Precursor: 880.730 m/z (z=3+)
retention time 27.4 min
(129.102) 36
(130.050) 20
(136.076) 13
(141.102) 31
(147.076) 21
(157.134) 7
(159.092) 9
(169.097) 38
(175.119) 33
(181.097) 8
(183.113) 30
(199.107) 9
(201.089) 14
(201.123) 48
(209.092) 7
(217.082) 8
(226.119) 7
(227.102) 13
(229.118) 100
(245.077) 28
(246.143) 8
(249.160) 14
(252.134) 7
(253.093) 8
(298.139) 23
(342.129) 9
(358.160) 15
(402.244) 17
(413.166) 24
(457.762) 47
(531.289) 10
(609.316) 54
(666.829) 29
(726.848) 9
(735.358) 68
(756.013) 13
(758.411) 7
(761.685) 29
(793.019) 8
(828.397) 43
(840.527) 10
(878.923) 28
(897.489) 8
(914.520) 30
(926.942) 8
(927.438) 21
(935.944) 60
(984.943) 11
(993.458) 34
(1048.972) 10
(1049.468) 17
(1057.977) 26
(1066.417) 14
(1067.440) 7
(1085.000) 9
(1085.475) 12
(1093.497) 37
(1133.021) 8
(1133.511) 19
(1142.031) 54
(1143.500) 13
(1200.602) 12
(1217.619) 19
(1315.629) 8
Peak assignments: 175.12: y1 +R; 402.24: y3 +NL; 531.29: y4 +E; 914.52: y7 +LNR; 457.76: y7(2+); 1217.62: y10 +TSD; 609.32: y10(2+); 666.83: y11(2+) +D; 735.36: y12(2+) +H; 828.40: y13(2+) +W; 878.92: y14(2+) +T; 935.94: y15(2+) +N; 993.46: y16(2+) +D; 1057.98: y17(2+) +E; 1093.50: y18(2+) +A; 1142.03: y19(2+) +P; 761.69: y19(3+); 229.12: b2 +LD; 358.16: b3 +E; 897.49: y7-17; 1200.60: y10-17; 1315.63: y11-17; 726.85: y12-17(2+); 926.94: y15-18(2+); 927.44: y15-17(2+); 984.94: y16-17(2+); 1048.97: y17-18(2+); 1049.47: y17-17(2+); 1133.02: y19-18(2+); 1133.51: y19-17(2+); 201.12: a2; 141.10: int PA-28; 169.10: int PA; 199.11: int EP-28; 201.09: int AE; 209.09: int EP-18; 217.08: int DT; 227.10: int EP; 245.08: int DE; 253.09: int HD; 298.14: int EPA; 342.13: int DEP; 413.17: int DEPA; 159.09: Imm-W
Sequence: LDEPAEDNTWHDTSDLNRENLR
Reliability: fairly confident
Formula: C109H166N34O43
Matched intensity: 81%
Measured neutral mass: 2639.168 Da
Order taken from the database: L1-D2, T13-D15, L16-R18, N20-L21

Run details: Digestion protease: trypsin. Source instrument: Q Exactive.